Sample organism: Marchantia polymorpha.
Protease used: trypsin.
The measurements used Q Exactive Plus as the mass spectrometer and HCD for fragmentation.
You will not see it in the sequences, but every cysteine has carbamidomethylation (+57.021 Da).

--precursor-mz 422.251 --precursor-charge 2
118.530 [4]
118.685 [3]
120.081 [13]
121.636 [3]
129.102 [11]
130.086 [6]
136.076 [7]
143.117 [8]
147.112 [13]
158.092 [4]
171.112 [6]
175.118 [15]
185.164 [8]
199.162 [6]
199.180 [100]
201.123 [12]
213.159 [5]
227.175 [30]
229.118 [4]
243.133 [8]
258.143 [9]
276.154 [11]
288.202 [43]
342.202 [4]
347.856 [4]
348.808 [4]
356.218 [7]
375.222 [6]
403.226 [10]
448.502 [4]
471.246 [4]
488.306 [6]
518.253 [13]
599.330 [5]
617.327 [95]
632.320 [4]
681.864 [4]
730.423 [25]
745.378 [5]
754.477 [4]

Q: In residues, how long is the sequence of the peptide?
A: The peptide has 7 residues.

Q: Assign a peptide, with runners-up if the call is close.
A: LIVDDLR (99%)

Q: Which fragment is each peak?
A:
158.092 → y1-17
175.118 → y1
185.164 → internal IV-28
199.180 → a2
201.123 → internal DL-28
213.159 → internal IV
227.175 → b2
229.118 → internal DL
288.202 → y2
403.226 → y3
518.253 → y4
617.327 → y5

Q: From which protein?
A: Pullulanase (AXG93_1130s1110, A0A176VFY2), residues 862 to 868; number of other genes with the same peptide: 1.

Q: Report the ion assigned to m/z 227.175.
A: mz=227.175; ion=b2; description=the first 2 residues (LI), charge 1+

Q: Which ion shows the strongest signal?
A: m/z 199.180 is identified as a2, representing the first 2 residues (LI), charge 1+, minus CO.

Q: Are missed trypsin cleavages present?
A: Zero.